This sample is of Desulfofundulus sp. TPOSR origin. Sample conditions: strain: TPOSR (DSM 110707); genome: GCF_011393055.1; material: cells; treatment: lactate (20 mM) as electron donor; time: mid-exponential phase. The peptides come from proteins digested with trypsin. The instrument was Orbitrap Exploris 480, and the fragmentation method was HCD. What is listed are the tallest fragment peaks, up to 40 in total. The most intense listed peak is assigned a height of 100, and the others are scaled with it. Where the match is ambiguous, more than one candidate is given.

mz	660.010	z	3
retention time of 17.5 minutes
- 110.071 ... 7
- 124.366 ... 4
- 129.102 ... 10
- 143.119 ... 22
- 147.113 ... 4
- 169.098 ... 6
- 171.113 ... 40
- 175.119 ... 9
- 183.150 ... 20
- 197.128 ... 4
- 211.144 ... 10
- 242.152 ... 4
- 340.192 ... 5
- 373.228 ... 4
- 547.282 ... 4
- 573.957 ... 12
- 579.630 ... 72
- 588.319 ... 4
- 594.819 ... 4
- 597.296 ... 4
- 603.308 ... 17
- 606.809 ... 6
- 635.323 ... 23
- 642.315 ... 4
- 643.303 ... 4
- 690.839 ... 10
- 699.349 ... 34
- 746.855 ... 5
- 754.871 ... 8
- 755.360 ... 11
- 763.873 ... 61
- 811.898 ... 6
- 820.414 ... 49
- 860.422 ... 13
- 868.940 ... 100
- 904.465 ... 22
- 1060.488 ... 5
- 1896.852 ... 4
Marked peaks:
mz,ion
110.071,immonium H
143.119,a2+
169.098,internal AP
171.113,b2+
175.119,y1+
183.150,internal PL-CO
211.144,internal PL
242.152,b3+
579.630,y15+++
588.319,y4+
603.308,y16+++
606.809,y10++
635.323,y11++
690.839,y12-NH3++
699.349,y12++
754.871,y13-H2O++
755.360,y13-NH3++
763.873,y13++
811.898,y14-NH3++
820.414,y14++
860.422,y15-NH3++
868.940,y15++
904.465,y16++
Putative peptide: GLAPLEQGGTSHLEQRER, 99%
Modified residues: none
Chemical formula: C82H136N28O29
Monoisotopic mass: 1977.0028 Da
Matched intensity: 88%
Cleavages seen: 9 of 17
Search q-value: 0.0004
From protein: Cobyric acid synthase (cobQ, A0A1M6B9Z4)
Position in protein: 469-486
Order taken from the database: G1-L2, G9-E14, Q15-E17